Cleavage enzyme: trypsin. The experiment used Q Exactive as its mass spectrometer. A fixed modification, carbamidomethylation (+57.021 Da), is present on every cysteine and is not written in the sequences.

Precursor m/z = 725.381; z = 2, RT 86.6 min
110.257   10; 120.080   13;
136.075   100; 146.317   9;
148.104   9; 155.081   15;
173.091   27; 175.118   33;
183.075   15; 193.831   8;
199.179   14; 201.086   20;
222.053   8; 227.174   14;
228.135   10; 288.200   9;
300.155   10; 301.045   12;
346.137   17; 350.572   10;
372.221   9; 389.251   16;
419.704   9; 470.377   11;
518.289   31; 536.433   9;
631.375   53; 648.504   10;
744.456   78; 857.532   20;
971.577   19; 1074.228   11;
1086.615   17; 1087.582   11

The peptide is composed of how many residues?
It has 12 residues.

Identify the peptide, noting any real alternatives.
1) EAYDNLLLETLR (prob. 99%)

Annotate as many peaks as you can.
imm. Y at 136.075, a2 at 173.091, y1 at 175.118, b2-H2O at 183.075, internal LL-CO at 199.179, b2 at 201.086, internal LL at 227.174, internal NL at 228.135, y2 at 288.200, b3-H2O at 346.137, y3-NH3 at 372.221, y3 at 389.251, y4 at 518.289, y5 at 631.375, y6 at 744.456, y7 at 857.532, y8 at 971.577, y9 at 1086.615

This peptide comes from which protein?
Phosphoribosylglycinamide formyltransferase (purN, A0A0K2G999), residues 77 to 88.

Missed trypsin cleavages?
No missed cleavages.

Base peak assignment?
That's imm. Y at m/z 136.075, in other words the immonium ion of tyrosine.

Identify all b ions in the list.
b2.